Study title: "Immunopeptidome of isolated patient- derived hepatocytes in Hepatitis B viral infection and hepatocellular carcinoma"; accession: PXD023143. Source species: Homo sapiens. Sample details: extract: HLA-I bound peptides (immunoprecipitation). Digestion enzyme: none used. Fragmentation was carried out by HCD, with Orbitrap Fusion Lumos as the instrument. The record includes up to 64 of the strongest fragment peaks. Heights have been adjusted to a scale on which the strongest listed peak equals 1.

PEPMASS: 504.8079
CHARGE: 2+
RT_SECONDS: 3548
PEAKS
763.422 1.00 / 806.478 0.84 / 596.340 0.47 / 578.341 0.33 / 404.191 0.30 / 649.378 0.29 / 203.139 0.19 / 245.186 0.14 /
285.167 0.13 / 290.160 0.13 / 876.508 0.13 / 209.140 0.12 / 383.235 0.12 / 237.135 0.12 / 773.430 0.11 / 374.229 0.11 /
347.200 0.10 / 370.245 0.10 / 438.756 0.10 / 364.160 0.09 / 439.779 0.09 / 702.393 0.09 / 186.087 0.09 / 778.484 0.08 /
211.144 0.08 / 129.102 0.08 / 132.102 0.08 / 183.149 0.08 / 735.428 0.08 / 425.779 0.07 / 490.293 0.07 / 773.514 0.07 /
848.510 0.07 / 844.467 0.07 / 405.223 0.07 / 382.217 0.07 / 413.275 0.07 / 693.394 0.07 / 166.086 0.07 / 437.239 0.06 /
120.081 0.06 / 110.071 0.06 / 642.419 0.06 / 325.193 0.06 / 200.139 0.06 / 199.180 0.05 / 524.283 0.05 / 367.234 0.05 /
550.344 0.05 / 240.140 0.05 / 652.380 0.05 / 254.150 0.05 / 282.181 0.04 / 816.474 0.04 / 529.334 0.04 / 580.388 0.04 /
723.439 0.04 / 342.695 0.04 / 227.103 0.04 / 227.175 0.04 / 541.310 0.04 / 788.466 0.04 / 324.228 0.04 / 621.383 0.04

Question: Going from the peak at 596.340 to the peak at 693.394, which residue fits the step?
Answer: The gap is 97.054, which matches proline (P), residue mass 97.053.

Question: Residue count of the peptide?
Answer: The peptide has 9 residues.

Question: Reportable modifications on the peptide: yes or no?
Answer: No, none.

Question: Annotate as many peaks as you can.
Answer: 203.14 -> y(2) +LA, 413.28 -> y(4) +PL, 370.25 -> b(3) +KQL, 596.34 -> b(5) +PE, 693.39 -> b(6) +P, 347.20 -> b(6)^2, 806.48 -> b(7) +L, 290.16 -> b(5)-NH3^2, 788.47 -> b(7)-H2O, 778.48 -> a(7), 324.23 -> internal-PLL, 437.24 -> internal-LPEP

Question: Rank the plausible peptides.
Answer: KQLPEPLLA
ID confidence: near certain, 98%
Close rivals: n/a
Apparently also in the isolation window: RQPPVANLI, charge 2, m/z 504.30; its peaks: 132.10 -> y(1), 245.19 -> y(2), 285.17 -> b(2), 382.22 -> b(3), 529.33 -> y(5), 578.34 -> b(5), 649.38 -> b(6), 723.44 -> y(7), 763.42 -> b(7), 876.51 -> b(8)